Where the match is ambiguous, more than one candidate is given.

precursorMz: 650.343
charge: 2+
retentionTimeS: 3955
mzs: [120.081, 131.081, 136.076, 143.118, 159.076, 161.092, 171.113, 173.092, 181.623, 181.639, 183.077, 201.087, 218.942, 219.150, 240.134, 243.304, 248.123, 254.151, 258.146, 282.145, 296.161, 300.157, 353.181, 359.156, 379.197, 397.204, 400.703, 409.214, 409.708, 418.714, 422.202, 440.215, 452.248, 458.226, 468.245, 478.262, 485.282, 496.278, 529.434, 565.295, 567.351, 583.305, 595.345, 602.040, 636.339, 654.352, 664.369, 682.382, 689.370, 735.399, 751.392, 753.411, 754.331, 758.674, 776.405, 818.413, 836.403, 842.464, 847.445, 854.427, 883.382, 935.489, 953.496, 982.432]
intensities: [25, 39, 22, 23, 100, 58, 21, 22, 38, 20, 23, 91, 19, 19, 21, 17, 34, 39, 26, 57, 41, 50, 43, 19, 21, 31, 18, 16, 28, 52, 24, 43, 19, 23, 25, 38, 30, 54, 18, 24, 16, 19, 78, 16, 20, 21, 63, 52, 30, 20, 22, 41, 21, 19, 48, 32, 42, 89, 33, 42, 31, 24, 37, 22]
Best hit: EAVASPPTTVVSAA, probability 0.99
Modified residues: none | Formula: C56H94N14O21 | Calculated monoisotopic mass: 1298.6718 Da | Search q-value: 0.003 | Order not fixed by the main ion series: E1-A2, A4-S5, P6-T9
Ions assigned:
161.092: y(2)
173.092: a(2)
183.077: b(2)-H2O
201.087: b(2)
240.134: VAS-H2O internal
248.123: y(3)
258.146: VAS internal
282.145: b(3)-H2O
296.161: PPT internal
300.157: b(3)
353.181: b(4)-H2O
440.215: b(5)-H2O
458.226: b(5)
496.278: PPTTV internal
595.345: PPTTVV internal
842.464: y(9)
854.427: b(9)
935.489: b(10)-H2O
953.496: b(10)

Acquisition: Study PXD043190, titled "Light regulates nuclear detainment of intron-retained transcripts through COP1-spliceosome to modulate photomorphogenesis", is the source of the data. The sample derives from Arabidopsis thaliana. Sample details: genotype: DCS1 overexpression (YFP tag); treatment: immunoprecipitation bait DCS1 (YFP tag). Proteolysis: trypsin. The spectra come from Orbitrap Fusion, and fragmentation was by HCD.